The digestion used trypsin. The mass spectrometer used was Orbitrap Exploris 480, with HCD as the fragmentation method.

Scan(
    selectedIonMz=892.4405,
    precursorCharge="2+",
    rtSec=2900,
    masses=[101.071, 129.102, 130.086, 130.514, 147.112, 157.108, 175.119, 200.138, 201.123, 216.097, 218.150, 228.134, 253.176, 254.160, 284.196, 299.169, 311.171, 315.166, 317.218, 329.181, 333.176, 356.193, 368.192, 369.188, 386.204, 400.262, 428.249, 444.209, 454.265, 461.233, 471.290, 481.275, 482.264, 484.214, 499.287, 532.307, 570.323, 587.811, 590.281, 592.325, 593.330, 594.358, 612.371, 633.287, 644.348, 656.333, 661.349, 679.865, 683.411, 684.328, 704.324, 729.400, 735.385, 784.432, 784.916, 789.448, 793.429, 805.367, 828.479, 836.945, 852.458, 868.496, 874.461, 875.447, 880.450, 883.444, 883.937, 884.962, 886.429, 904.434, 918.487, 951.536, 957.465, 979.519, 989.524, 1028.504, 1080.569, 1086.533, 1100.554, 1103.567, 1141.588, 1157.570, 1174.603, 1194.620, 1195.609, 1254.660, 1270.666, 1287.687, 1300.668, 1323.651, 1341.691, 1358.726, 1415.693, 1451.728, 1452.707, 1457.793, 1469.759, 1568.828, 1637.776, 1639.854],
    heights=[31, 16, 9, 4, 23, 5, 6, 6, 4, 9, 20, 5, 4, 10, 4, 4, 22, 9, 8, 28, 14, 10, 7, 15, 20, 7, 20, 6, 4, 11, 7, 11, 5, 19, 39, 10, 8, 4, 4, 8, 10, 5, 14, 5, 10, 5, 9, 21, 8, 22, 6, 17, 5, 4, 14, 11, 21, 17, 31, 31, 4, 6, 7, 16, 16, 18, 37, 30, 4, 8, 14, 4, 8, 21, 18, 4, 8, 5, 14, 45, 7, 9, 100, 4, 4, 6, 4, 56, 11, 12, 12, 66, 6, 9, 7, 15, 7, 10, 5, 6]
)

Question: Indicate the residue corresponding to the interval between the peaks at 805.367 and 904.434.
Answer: Peak-to-peak difference 99.067; matches valine (V), residue mass 99.068.

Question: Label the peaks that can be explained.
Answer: 147.11 = y1, 333.18 = y3, 461.23 = y4, 590.28 = y5, 704.32 = y6, 805.37 = y7, 904.43 = y8, 1100.55 = y10, 1300.67 = y12, 1415.69 = y13, 254.16 = b2, 369.19 = b3, 484.21 = b4, 684.33 = b6, 880.45 = b8, 979.52 = b9, 1080.57 = b10, 1194.62 = b11, 1323.65 = b12, 1451.73 = b13, 1637.78 = b15, 129.10 = y1-18, 130.09 = y1-17, 315.17 = y3-18, 444.21 = y4-17, 886.43 = y8-18, 656.33 = a6, 852.46 = a8, 883.44 = p-18(2+), 883.94 = p-17(2+), 101.07 = imm Q

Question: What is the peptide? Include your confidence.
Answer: RPDDSLPVVTNEQGEK
Assignment confidence: firm

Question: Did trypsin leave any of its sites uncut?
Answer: No.

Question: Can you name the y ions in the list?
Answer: y1, y3, y4, y5, y6, y7, y8, y10, y12 and y13.